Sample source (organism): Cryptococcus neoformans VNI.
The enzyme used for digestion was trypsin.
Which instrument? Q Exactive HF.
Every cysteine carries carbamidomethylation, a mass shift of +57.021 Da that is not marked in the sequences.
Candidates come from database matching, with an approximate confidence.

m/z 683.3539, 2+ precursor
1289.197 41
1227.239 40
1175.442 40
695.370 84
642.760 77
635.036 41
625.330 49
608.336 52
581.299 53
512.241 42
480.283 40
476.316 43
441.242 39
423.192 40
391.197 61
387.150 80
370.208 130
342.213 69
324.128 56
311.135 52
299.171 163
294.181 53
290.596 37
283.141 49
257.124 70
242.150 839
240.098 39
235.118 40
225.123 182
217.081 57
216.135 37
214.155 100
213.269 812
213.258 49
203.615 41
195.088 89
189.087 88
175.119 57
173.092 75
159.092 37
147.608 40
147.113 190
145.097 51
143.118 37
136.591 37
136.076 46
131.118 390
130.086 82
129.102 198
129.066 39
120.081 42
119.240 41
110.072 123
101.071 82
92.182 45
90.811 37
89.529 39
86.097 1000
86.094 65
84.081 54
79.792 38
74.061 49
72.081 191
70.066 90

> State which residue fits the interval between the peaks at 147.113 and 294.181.
A difference of 147.068 is observed; it matches phenylalanine (F), residue mass 147.068.

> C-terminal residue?
K (lysine).

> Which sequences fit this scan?
LQGAATESGASVFK
Reliability: near certain, 99%
Could also be: none in contention

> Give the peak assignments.
72.081 imm V, 74.061 imm T, 84.081 imm K-NH3, 86.097 imm L/I, 101.071 imm Q, 120.081 imm F, 129.066 internal-GA, 129.102 y1-H2O, 130.086 y1-NH3, 145.097 internal-AT-CO, 147.113 y1, 173.092 internal-AT, 189.087 internal-ES-CO, 214.155 a2, 217.081 internal-ES, 225.123 b2-NH3, 242.150 b2, 257.124 internal-QGA, 294.181 y2, 299.171 b3, 342.213 a4, 370.208 b4, 441.242 b5, 480.283 y4, 608.336 y6, 695.370 y7

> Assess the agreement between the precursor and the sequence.
The m/z calculates to 683.3541, so the error is -0.3 ppm.